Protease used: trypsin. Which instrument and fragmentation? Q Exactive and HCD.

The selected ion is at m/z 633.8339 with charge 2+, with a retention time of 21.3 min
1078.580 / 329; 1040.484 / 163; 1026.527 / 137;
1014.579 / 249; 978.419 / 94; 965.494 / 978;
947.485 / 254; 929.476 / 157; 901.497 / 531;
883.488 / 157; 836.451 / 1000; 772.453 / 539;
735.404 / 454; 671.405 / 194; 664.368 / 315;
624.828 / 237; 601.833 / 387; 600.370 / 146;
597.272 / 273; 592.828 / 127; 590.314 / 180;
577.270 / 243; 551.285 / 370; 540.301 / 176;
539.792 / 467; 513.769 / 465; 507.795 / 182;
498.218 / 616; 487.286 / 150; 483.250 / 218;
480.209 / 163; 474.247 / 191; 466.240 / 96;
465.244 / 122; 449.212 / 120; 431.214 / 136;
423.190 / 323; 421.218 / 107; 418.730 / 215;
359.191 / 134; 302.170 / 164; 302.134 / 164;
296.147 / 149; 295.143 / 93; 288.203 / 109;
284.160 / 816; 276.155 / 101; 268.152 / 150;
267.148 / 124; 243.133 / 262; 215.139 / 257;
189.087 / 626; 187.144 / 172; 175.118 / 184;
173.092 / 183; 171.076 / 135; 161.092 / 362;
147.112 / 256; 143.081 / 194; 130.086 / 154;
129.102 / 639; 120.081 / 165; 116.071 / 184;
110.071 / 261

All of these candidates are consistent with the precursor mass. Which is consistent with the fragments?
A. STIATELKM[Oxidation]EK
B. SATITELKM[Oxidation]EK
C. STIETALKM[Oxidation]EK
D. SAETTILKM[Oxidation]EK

Which one? C, STIETALKM[Oxidation]EK.

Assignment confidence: confident, 99%
Peaks accounted for:
  129.102 y1-H2O
  130.086 y1-NH3
  147.112 y1
  161.092 a2
  171.076 b2-H2O
  173.092 internal TA
  187.144 internal TI-CO
  189.087 b2
  215.139 internal TI
  243.133 internal IE
  276.155 y2
  284.160 b3-H2O
  302.134 internal ETA
  302.170 b3
  359.191 y3-CH4SO
  418.730 y7(2+)
  423.190 y3
  431.214 b4
  474.247 y8-H2O(2+)
  483.250 y8(2+)
  487.286 y4-CH4SO
  507.795 y9-CH4SO(2+)
  539.792 y9(2+)
  551.285 y4
  590.314 y10(2+)
  600.370 y5-CH4SO
  601.833 precursor-CH4SO(2+)
  624.828 precursor-H2O(2+)
  664.368 y5
  671.405 y6-CH4SO
  735.404 y6
  772.453 y7-CH4SO
  836.451 y7
  901.497 y8-CH4SO
  947.485 y8-H2O
  965.494 y8
  1014.579 y9-CH4SO
  1078.580 y9